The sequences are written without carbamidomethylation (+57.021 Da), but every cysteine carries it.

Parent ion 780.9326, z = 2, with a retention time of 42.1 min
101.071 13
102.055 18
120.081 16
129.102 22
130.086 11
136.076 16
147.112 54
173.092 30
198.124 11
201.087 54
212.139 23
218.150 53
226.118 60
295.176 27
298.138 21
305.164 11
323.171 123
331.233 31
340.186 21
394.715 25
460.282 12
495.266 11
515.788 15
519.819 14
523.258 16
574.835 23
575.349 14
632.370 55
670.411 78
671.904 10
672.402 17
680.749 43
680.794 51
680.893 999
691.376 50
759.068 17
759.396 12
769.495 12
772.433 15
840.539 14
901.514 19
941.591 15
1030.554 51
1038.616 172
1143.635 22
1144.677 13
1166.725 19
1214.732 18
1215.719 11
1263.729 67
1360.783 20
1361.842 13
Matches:
  AEPPQPTAVPLELAK - secure
PTMs: none | Molecular formula: C71H117N17O22 | Theoretical neutral mass: 1559.8559 Da | Error: -3.4 ppm | Matched intensity: 76% | Backbone bonds with an ion: 7 of 14
Peak labels:
mz,ion
680.893,y13^2+
1038.616,y10
323.171,internal PPQ
670.411,y6
1263.729,y12
226.118,internal PQ
632.370,y12^2+
201.087,b2
147.112,y1
218.150,y2
331.233,y3
173.092,a2
574.835,y11-H2O^2+
129.102,y1-H2O
298.138,b3
340.186,internal PLE
1360.783,y13
102.055,immonium E
101.071,immonium Q
198.124,internal PQ-CO
130.086,y1-NH3

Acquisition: The sample derives from Homo sapiens. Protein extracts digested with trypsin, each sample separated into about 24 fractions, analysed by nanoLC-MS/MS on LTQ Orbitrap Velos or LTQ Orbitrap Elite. These are HCD spectra.